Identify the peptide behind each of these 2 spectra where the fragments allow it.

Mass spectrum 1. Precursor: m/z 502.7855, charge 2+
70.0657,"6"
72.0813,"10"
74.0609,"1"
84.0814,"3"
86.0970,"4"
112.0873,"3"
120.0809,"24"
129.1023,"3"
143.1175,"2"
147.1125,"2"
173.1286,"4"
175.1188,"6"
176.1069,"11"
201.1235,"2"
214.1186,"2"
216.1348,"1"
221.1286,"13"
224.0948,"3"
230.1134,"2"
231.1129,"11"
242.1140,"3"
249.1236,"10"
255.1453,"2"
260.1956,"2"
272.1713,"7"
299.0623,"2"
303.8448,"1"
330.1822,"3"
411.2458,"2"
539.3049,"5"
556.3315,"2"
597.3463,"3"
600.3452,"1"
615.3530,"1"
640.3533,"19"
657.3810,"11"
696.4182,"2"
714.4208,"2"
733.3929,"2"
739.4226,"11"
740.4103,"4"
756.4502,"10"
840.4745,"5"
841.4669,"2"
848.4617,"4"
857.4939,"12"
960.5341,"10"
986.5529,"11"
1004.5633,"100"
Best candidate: FTVTQRPR
How sure: 99%
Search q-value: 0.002
Organism: Mus musculus
Identified fragments: 70.0657 [Imm-P] | 72.0813 [Imm-V] | 74.0609 [Imm-T] | 112.0873 [Imm-R-NH3] | 120.0809 [Imm-F] | 173.1286 [internal-TV-CO] | 175.1188 [y1] | 201.1235 [internal-TV] | 221.1286 [a2] | 230.1134 [internal-TQ] | 231.1129 [b2-H2O] | 249.1236 [b2] | 255.1453 [y2-NH3] | 272.1713 [y2] | 330.1822 [b3-H2O] | 411.2458 [y3-NH3] | 539.3049 [y4-NH3] | 556.3315 [y4] | 640.3533 [y5-NH3] | 657.3810 [y5] | 733.3929 [b6] | 739.4226 [y6-NH3] | 756.4502 [y6] | 840.4745 [y7-NH3] | 857.4939 [y7] | 1004.5633 [p]

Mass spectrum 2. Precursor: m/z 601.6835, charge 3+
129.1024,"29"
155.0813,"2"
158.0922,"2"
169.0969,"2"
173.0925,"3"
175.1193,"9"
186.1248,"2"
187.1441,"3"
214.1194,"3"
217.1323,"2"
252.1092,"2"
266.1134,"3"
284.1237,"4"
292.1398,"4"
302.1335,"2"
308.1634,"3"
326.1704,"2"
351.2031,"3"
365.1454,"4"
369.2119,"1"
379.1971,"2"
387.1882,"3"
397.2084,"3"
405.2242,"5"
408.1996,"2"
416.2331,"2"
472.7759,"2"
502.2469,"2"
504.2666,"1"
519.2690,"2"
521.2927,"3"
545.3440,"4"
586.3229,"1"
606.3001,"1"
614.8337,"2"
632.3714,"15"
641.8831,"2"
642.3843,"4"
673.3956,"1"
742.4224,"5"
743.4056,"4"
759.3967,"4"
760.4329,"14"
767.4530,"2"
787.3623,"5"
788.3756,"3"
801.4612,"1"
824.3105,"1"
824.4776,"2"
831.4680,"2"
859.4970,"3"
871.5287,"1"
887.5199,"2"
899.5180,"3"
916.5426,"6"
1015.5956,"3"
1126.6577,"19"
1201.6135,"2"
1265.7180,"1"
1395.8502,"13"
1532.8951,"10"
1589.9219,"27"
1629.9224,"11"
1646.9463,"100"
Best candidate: (cam)-VGGHLRPGIVQSGSIIR
How sure: 80%
Not ruled out: something unlisted, probability 20%
Identified fragments: 129.1024 [a1] | 155.0813 [internal-PG] | 158.0922 [y1-NH3] | 175.1193 [y1] | 186.1248 [a2] | 214.1194 [b2] | 252.1092 [internal-GGH] | 408.1996 [b4] | 416.2331 [b8++] | 472.7759 [b9++] | 545.3440 [y5] | 632.3714 [y6] | 641.8831 [y12++] | 742.4224 [y7-H2O] | 743.4056 [y7-NH3] | 760.4329 [y7] | 831.4680 [b8] | 859.4970 [y8] | 1126.6577 [y11] | 1265.7180 [y12-NH3] | 1395.8502 [y13] | 1532.8951 [y14] | 1589.9219 [y15] | 1629.9224 [y16-NH3] | 1646.9463 [y16]

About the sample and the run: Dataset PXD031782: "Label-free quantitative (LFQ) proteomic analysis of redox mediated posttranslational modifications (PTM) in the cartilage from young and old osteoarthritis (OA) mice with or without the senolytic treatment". Sample origin: Mus musculus. The digest was prepared with trypsin. The mass spectrometer was Q Exactive HF.